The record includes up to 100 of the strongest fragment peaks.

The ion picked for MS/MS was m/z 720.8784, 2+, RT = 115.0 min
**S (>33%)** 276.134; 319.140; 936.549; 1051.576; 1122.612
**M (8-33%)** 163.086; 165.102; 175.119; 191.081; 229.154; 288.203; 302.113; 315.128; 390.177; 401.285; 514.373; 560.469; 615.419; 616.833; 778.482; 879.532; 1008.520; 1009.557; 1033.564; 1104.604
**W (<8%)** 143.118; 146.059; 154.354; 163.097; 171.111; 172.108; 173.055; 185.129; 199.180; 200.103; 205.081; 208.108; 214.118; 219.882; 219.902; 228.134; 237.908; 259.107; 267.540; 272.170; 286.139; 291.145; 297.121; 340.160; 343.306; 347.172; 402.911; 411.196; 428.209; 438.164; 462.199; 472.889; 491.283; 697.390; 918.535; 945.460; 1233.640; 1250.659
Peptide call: [Carbamyl]-FQADGTYTLIIR - 0.99
Chemical formula: C65H101N17O20
Calculated monoisotopic mass: 1439.7409 Da
Mass error: +0.9 ppm
Matched intensity: 77%
Identified fragments: 175.12 is y1, 288.20 is y2, 401.29 is y3, 514.37 is y4, 615.42 is y5, 778.48 is y6, 879.53 is y7, 936.55 is y8, 1051.58 is y9, 1122.61 is y10, 191.08 is b1, 319.14 is b2, 390.18 is b3, 918.54 is y8-H2O, 1033.56 is y9-H2O, 1104.60 is y10-H2O, 1233.64 is y11-NH3, 616.83 is y11-H2O++, 302.11 is b2-NH3, 163.09 is a1, 291.15 is a2, 172.11 is int QA-CO, 173.06 is int DG, 200.10 is int QA, 315.13 is int QAD, 491.28 is int YTLI

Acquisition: The sample was sourced from Homo sapiens. Sample details: strain: NB4; material: cells; medium: RPMI-1640; method: label-free nanoLC-MS/MS, Q Exactive, Top10 HCD. Digestion of the proteins employed trypsin. Dissociation method: HCD.